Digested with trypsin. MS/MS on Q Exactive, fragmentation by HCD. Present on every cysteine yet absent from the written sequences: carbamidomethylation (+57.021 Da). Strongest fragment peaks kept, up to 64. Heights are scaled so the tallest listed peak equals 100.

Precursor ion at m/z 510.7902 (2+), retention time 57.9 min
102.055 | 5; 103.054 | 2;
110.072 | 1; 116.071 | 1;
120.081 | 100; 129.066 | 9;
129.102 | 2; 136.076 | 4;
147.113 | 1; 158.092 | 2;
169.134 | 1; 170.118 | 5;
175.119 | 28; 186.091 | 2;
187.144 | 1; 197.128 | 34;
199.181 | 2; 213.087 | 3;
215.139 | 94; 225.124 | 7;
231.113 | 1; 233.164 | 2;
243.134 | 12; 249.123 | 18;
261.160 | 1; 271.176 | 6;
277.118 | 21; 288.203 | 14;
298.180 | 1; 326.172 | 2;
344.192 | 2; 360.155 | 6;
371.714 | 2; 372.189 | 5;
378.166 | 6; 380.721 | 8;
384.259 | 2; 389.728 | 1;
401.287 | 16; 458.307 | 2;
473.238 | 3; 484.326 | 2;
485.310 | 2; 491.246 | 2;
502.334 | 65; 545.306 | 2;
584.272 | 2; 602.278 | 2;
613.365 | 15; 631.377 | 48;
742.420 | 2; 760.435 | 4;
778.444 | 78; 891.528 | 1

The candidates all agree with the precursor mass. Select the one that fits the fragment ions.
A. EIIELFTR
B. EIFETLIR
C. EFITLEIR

Candidate B, EIFETLIR.

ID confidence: very high
Interpreted peaks: 102.055 (a1), 120.081 (imm F), 158.092 (y1-NH3), 175.119 (y1), 215.139 (a2), 225.124 (b2-H2O), 233.164 (int. IF-CO), 243.134 (b2), 249.123 (int. FE-CO), 261.160 (int. IF), 271.176 (y2-NH3), 277.118 (int. FE), 288.203 (y2), 360.155 (int. FET-H2O), 372.189 (b3-H2O), 378.166 (int. FET), 380.721 (y6-H2O^2), 384.259 (y3-NH3), 389.728 (y6^2), 401.287 (y3), 484.326 (y4-H2O), 485.310 (y4-NH3), 491.246 (int. IFET), 502.334 (y4), 602.278 (b5-H2O), 613.365 (y5-H2O), 631.377 (y5), 760.435 (y6-H2O), 778.444 (y6), 891.528 (y7)